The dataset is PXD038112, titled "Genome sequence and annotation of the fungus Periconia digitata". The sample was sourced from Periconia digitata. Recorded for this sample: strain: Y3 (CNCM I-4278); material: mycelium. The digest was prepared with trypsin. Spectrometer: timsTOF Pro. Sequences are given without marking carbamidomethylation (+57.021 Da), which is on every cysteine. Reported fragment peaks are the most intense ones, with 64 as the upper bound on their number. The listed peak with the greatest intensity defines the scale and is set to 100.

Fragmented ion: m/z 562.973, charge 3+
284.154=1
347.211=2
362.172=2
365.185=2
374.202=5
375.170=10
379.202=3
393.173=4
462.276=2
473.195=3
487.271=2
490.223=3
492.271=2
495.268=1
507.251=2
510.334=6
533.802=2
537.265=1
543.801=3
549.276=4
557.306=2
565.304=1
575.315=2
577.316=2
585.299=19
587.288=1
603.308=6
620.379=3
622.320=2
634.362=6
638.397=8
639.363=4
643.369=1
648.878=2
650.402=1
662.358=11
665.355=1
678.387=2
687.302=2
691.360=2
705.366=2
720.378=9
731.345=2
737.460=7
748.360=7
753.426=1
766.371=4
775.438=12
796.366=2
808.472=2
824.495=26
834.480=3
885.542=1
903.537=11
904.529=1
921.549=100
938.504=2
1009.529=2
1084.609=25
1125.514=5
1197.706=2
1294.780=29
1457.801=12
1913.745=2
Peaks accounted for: y4 = 510.334, y5 +Q = 638.397, y6 +V = 737.460, y7 +S = 824.495, y8 +P = 921.549, y9 +Y = 1084.609, y10 +L = 1197.706, y12 +YP = 1457.801, b3 +QTY = 393.173, b4 +P = 490.223, b5 +L = 603.308, b6 +Y = 766.371, y8-H2O = 903.537, y8-NH3 = 904.529, y9-H2O++ = 533.802, y11-NH3++ = 639.363, b3-H2O = 375.170, b4-NH3 = 473.195, b5-H2O = 585.299, b6-H2O = 748.360, b12-H2O++ = 705.366, a3 = 365.185, a5 = 575.315, precursor-NH3+++ = 557.306, int YPL = 374.202, int YPLY = 537.265, int PSVQH = 549.276, int PSVQHL = 662.358
Candidate peptides:
  QTYPLYPSVQHLLK, 0.99
Formula: C80H123N19O21; Intensity explained: 71%; Cleavages seen: 9 of 13; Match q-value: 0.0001; Residues the ladder does not order: Q1-T2, H11-K14